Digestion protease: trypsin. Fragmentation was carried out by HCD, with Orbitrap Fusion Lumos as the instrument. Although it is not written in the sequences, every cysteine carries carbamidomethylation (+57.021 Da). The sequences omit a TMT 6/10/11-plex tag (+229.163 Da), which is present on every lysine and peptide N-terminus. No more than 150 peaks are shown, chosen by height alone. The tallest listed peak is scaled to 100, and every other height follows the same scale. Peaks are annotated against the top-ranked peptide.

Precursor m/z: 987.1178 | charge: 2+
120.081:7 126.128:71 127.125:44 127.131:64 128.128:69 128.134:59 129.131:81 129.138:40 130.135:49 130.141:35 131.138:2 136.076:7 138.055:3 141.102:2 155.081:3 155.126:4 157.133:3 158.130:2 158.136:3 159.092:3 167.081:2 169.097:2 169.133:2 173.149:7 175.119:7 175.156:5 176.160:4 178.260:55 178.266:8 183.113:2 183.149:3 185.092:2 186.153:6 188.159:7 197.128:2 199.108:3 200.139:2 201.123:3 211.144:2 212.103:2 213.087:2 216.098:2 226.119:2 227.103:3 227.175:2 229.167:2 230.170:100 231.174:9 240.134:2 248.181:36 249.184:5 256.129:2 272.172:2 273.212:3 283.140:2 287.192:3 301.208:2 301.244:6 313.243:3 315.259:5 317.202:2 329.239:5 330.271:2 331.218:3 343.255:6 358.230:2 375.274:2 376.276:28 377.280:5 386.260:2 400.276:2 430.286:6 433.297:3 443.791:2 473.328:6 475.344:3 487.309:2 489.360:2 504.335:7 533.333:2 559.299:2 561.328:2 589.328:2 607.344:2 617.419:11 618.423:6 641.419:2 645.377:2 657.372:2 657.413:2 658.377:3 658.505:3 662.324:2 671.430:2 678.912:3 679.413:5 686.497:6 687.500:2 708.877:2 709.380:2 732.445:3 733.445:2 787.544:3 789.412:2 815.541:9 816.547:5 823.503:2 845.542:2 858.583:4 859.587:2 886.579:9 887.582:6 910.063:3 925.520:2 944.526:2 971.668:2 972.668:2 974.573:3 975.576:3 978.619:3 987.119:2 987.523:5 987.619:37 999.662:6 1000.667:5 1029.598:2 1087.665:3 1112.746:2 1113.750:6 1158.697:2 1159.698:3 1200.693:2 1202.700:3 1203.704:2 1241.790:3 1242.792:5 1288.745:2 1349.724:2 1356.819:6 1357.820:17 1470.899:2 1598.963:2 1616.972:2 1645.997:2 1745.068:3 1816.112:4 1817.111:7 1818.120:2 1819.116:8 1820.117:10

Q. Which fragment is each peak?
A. 376.276 [y1], 504.335 [y2], 617.419 [y3], 732.445 [y4], 974.573 [y6], 1087.665 [y7], 1158.697 [y8], 329.239 [b1], 686.497 [b2], 815.541 [b3], 886.579 [b4], 999.662 [b5], 1112.746 [b6], 1241.790 [b7], 1356.819 [b8], 678.912 [b8++], 487.309 [y2-NH3], 301.244 [a1], 658.505 [a2], 787.544 [a3], 858.583 [a4], 971.668 [a5], 987.119 [parent++], 671.430 [internal-KEAI], 230.170 [whole tag], 126.128 [reporter ion], 127.125 [reporter ion], 127.131 [reporter ion], 128.128 [reporter ion], 128.134 [reporter ion], 129.131 [reporter ion], 129.138 [reporter ion], 130.135 [reporter ion], 130.141 [reporter ion], 131.138 [reporter ion], 231.174 [whole tag M+1], 377.280 [y1 M+1], 618.423 [y3 M+1], 687.500 [b2 M+1], 733.445 [y4 M+1], 816.547 [b3 M+1], 859.587 [a4 M+1], 887.582 [b4 M+1], 972.668 [a5 M+1], 975.576 [y6 M+1], 1000.667 [b5 M+1]

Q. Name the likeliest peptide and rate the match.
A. VKEAILEDLQK
How sure: secure, 99%

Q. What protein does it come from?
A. Long-chain-fatty-acid--CoA ligase (Acsl5, A0A8C2MK35), residues 615 to 625; the same sequence is also encoded elsewhere (other genes: 1).